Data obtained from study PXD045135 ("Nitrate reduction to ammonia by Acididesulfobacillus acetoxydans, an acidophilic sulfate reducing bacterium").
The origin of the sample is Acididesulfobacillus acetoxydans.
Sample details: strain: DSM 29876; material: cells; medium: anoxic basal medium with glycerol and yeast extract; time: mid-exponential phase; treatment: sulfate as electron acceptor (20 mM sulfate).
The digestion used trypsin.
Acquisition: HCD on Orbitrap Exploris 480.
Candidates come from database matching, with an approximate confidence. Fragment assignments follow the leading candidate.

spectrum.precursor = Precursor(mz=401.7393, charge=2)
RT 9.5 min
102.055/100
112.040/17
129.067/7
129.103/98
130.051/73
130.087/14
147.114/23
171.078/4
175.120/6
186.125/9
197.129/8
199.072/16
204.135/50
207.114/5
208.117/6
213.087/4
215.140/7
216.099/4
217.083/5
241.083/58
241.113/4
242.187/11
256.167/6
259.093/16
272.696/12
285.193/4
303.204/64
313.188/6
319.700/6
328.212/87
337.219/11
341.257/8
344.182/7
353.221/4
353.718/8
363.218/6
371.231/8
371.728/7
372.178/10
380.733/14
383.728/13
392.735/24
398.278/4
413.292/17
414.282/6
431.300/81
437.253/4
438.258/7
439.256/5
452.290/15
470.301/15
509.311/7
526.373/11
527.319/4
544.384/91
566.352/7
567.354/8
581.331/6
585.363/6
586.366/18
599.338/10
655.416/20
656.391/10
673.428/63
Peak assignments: 147.11 = y1 +K; 204.14 = y2 +G; 303.20 = y3 +V; 431.30 = y4 +K; 544.38 = y5 +I; 272.70 = y5 2+; 673.43 = y6 +E; 337.22 = y6 2+; 130.05 = b1 +(ac)-S; 259.09 = b2 +E; 372.18 = b3 +I; 599.34 = b5 +KV; 129.10 = y1-H2O; 130.09 = y1-NH3; 186.13 = y2-H2O; 285.19 = y3-H2O; 413.29 = y4-H2O; 655.42 = y6-H2O; 328.21 = y6-H2O 2+; 241.08 = b2-H2O; 581.33 = b5-H2O; 102.06 = a1; 344.18 = a3; 392.74 = prec-H2O 2+; 242.19 = int IK; 341.26 = int IKV; 353.22 = int EIK-H2O; 371.23 = int EIK; 398.28 = int IKVG; 470.30 = int EIKV
Peptide: (ac)-SEIKVGK
Match probability: 99%
Competing matches: none found
Chemical formula: C35H63N9O12
Precursor error: +5.5 ppm
Intensity explained: 79%
Bonds covered: 6 of 6
Protein: Small ribosomal subunit protein bS21 (rpsU, A0A8S0W5U5)
Position in protein: 2-8
Taxon: Acididesulfobacillus acetoxydans
Neutral mass: 801.464 Da